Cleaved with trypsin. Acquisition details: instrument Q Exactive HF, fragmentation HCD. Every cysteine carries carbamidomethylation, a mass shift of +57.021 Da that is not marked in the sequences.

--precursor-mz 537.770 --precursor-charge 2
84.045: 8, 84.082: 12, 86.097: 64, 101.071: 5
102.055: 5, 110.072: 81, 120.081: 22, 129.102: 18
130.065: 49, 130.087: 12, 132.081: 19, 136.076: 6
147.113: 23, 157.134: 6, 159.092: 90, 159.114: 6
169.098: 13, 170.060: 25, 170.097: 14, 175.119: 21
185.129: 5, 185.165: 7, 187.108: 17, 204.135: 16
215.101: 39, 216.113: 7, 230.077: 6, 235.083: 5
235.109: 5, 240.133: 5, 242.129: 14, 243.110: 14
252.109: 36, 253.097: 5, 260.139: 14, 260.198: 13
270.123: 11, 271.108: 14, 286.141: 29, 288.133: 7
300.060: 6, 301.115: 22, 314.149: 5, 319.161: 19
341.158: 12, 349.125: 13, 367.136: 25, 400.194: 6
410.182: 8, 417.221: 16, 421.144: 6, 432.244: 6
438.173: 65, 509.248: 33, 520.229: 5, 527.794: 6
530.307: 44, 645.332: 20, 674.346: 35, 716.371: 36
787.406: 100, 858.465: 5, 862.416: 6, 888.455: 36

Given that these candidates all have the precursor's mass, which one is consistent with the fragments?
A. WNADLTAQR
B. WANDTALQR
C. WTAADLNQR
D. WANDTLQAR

The peptide is WTAADLNQR (C).

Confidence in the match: almost certain
Annotated peaks:
y7+ 787.406
imm. W 159.092
imm. L/I 86.097
y4+ 530.307
y6+ 716.371
y8+ 888.455
y1+ 175.119
y5+ 645.332
y3+ 417.221
a2+ 260.139
b3-H2O+ 341.158
b2-H2O+ 270.123
imm. Q-NH3 84.045
b2+ 288.133
y3-NH3+ 400.194
imm. Q 101.071